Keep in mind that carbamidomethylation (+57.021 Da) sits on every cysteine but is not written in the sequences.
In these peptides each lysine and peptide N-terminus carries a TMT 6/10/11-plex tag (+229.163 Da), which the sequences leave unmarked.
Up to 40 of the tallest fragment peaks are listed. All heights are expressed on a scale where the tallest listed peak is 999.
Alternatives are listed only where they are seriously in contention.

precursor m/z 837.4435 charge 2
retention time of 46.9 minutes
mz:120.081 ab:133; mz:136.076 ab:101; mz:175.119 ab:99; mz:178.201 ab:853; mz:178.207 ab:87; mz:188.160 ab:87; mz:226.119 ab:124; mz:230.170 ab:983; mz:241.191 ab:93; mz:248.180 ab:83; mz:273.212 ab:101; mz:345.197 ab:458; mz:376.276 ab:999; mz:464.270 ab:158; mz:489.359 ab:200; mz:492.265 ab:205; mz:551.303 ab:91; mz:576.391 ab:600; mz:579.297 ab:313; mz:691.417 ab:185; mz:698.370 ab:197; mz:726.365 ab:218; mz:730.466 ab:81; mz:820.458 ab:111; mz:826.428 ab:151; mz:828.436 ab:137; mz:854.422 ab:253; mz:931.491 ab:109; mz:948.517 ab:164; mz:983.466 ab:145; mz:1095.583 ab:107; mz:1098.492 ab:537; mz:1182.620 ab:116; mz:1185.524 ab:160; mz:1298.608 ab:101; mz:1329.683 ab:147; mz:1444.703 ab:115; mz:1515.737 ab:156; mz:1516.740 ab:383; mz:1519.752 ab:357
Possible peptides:
1. DFSFQEDSLK, firm
Mods: only the fixed ones | Molecular formula: C70[13C]8H118N14[15N]2O24 | Theoretical neutral mass: 1672.8714 Da | Share of listed intensity explained: 72% | Bonds covered: 9 of 9 | Species: Mus musculus
What each peak is: 376.276 = y1, 230.170 = cleaved tag, 576.391 = y3, 1098.492 = b7, 345.197 = b1, 579.297 = b3, 854.422 = b5, 726.365 = b4, 492.265 = b2, 489.359 = y2, 698.370 = a4, 691.417 = y4, 948.517 = y6, 1185.524 = b8, 464.270 = a2, 826.428 = a5, 1329.683 = y9, 983.466 = b6, 828.436 = parent-H2O 2+, 120.081 = Imm-F, 1182.620 = y8, 820.458 = y5, 931.491 = y6-NH3, 1095.583 = y7, 1298.608 = b9, 551.303 = a3

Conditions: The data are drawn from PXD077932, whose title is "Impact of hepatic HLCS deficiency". The sample was taken from Mus musculus. The peptides result from digestion with trypsin. The spectra come from Orbitrap Fusion Lumos, and fragmentation was by HCD.